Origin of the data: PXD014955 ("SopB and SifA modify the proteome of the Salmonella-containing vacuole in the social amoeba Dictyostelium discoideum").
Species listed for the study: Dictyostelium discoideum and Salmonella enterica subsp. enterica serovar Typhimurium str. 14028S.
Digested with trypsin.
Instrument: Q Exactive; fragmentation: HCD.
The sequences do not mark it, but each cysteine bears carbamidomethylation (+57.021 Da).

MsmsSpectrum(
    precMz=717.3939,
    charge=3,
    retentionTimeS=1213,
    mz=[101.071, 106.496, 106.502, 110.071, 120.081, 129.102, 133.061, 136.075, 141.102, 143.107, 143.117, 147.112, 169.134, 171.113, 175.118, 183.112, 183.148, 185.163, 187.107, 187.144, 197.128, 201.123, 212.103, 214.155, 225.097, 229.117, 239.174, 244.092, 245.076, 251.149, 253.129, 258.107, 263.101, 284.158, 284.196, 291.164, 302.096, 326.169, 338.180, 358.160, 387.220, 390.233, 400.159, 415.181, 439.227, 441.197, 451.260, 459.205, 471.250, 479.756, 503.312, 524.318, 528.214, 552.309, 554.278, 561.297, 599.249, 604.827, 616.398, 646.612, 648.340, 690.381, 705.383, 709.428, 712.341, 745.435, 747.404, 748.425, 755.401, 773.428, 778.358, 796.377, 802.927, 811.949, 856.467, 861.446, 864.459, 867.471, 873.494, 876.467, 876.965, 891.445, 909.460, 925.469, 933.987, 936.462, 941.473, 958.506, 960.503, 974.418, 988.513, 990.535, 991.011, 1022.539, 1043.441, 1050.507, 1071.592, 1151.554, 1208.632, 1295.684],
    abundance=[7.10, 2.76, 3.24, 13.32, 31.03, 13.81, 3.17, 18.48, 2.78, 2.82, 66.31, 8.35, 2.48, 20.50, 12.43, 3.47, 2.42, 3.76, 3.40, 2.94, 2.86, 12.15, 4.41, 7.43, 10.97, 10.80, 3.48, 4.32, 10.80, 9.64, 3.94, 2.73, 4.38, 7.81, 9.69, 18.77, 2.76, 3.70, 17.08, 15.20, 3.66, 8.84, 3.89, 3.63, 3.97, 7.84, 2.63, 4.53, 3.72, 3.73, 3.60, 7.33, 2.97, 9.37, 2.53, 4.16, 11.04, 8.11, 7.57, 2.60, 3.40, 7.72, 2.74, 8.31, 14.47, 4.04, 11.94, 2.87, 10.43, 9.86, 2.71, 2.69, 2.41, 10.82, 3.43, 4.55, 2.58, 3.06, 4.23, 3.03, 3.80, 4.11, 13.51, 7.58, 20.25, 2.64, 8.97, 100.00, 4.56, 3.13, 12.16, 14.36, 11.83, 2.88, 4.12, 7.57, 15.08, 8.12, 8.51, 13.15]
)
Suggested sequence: GIIDELTISHLPNGPTAVFR, probability 99%
Modifications: none; Chemical formula: C97H156N26O29; Mass error: +3.1 ppm; Explained intensity: 61%; Observed mass: 2149.160 Da
Fragment matches:
- 175.12: y1
- 690.38: y6
- 747.40: y7
- 861.45: y8
- 958.51: y9
- 479.76: y9^2+
- 1071.59: y10
- 1208.63: y11
- 604.83: y11^2+
- 1295.68: y12
- 648.34: y12^2+
- 755.40: y14^2+
- 811.95: y15^2+
- 876.47: y16^2+
- 933.99: y17^2+
- 990.54: y18^2+
- 171.11: b2
- 284.20: b3
- 988.51: b19^2+
- 941.47: y9-NH3
- 471.25: y9-NH3^2+
- 867.47: y16-H2O^2+
- 925.47: y17-NH3^2+
- 856.47: b17-H2O^2+
- 143.12: a2
- 183.11: int. IS-H2O
- 201.12: int. IS
- 212.10: int. PN
- 225.10: int. SH
- 229.12: int. ID
- 245.08: int. DE
- 251.15: int. HL
- 338.18: int. ISH
- 358.16: int. IDE
- 439.23: int. TISH
- 459.21: int. DELT
- 110.07: imm(H)
- 120.08: imm(F)
- 876.97: y16^2+ isotope